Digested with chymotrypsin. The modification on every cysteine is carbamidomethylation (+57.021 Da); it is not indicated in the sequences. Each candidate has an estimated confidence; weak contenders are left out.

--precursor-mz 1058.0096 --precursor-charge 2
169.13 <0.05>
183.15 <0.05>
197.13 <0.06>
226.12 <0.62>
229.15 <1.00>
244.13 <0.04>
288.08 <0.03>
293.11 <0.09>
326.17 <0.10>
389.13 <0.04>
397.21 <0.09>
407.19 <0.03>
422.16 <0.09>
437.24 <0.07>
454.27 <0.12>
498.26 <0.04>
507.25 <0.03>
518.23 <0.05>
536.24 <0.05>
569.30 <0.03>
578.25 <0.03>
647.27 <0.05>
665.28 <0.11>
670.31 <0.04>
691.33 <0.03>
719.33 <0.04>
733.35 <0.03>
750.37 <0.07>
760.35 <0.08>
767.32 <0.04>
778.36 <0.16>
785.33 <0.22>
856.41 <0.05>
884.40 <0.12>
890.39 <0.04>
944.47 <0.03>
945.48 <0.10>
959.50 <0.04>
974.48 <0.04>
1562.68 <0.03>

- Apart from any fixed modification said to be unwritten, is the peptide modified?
  None.

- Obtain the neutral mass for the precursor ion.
  2114.005 Da, i.e. (m/z − 1.00728) × 2.

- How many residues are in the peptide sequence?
  Length: 19 residues.

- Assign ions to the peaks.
  169.13: int PV-CO | 197.13: int PV | 226.12: b2-H2O | 229.15: y2 | 244.13: b2 | 288.08: int GDD | 293.11: int YE | 326.17: int PVE | 389.13: int TGDD | 397.21: int PVEA | 407.19: b3 | 422.16: int YEE | 437.24: y4-NH3 | 454.27: y4 | 498.26: int PVEAT | 518.23: b4-H2O | 536.24: b4 | 647.27: b5-H2O | 665.28: b5 | 750.37: a6 | 760.35: b6-H2O | 778.36: b6 | 974.48: b8 | 1562.68: b14

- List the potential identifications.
  DKYEEIPVEATGDDVPQPI
How sure: 99%
Next best: none

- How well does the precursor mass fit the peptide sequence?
  Referenced to the computed m/z of 1058.0100, the error is -0.4 ppm.

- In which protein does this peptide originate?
  ATP-dependent RNA helicase laf-1 (laf-1, D0PV95), residues 212 to 230.

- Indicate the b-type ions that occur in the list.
  b2, b3, b4, b5, b6, b8 and b14.

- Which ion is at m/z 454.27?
  It is y4 at m/z 454.27: the last 4 residues (PQPI), charge 1+.